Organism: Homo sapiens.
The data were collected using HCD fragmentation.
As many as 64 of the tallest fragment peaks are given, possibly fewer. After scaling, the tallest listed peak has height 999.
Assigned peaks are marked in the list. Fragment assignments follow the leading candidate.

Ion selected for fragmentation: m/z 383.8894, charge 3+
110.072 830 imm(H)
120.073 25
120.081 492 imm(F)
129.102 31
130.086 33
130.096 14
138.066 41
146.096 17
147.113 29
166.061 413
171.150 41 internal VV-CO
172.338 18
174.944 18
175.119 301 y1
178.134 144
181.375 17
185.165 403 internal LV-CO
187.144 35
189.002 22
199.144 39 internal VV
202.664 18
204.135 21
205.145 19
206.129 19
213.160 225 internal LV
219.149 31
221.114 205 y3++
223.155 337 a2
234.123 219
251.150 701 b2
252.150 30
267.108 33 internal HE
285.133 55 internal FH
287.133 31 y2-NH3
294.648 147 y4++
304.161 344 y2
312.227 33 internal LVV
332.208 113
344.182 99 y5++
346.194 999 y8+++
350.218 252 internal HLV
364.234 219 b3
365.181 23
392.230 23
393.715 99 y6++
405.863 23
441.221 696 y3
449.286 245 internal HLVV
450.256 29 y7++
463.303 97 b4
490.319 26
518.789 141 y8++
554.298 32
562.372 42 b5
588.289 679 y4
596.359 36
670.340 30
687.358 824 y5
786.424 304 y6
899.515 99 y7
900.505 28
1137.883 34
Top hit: IHLVVFHER (firm)
Chemical formula: C54H84N16O12
Precursor error: +0.8 ppm
Explained intensity: 85%
Cleavages seen: 8 of 8
Protein's organism: Homo sapiens
Residues whose order the peaks leave open: none